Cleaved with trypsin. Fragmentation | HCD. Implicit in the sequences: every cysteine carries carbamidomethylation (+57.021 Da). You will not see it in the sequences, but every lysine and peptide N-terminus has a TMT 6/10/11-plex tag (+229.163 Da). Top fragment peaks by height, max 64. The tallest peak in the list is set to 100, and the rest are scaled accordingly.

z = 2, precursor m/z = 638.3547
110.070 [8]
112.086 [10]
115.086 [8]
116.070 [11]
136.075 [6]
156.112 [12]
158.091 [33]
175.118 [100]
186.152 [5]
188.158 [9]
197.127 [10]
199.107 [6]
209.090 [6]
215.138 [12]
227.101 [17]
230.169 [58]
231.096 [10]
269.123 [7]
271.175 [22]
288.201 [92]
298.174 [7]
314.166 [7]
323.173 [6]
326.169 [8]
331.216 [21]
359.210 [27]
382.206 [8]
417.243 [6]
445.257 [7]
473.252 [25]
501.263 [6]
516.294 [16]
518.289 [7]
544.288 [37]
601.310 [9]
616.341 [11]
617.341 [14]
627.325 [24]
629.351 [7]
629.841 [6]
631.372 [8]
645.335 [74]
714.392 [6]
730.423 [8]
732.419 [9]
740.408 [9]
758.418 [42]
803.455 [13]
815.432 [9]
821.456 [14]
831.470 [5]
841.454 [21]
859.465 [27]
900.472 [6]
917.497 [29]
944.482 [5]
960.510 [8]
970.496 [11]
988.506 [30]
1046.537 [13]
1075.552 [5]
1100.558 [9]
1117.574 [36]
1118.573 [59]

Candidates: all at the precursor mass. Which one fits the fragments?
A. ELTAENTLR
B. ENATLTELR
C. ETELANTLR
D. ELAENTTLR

ENATLTELR, listed as B. Per candidate, the matched b and y ions number 5 for A, 15 for B, 5 for C and 5 for D.

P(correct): 99%
Labelled peaks: 112.086 = Imm-R-NH3; 158.091 = y1-NH3; 175.118 = y1; 197.127 = TL-H2O internal; 215.138 = TL internal; 230.169 = whole tag; 231.096 = TE internal; 271.175 = y2-NH3; 288.201 = y2; 331.216 = a1; 359.210 = b1; 417.243 = y3; 445.257 = a2; 473.252 = b2; 501.263 = y4-NH3; 516.294 = a3; 518.289 = y4; 544.288 = b3; 617.341 = a4; 627.325 = b4-H2O; 629.351 = precursor-H2O++; 629.841 = precursor-NH3++; 631.372 = y5; 645.335 = b4; 730.423 = a5; 732.419 = y6; 740.408 = b5-H2O; 758.418 = b5; 803.455 = y7; 831.470 = a6; 841.454 = b6-H2O; 859.465 = b6; 900.472 = y8-NH3; 917.497 = y8; 960.510 = a7; 970.496 = b7-H2O; 988.506 = b7